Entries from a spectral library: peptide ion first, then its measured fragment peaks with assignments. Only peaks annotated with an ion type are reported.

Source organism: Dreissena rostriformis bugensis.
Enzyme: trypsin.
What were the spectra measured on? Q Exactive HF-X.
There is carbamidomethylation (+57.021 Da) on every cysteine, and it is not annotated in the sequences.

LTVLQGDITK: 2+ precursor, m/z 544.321
101.071,"16" = immonium Q;
129.102,"61" = y1-H2O;
130.086,"24" = y1-NH3;
147.113,"51" = y1;
187.144,"95" = a2;
197.129,"70" = b2-H2O;
215.139,"70" = b2;
230.150,"7" = y2-H2O;
248.161,"30" = y2;
286.140,"9" = internal-GDI;
296.197,"68" = b3-H2O;
301.115,"18" = internal-QGD;
314.206,"10" = b3;
361.243,"23" = y3;
414.201,"23" = internal-LQGD;
533.294,"66" = y5;
643.344,"17" = y6-H2O;
644.327,"45" = y6-NH3;
661.352,"59" = y6;
774.435,"100" = y7;
873.502,"71" = y8;
974.547,"29" = y9
Reliability: 99%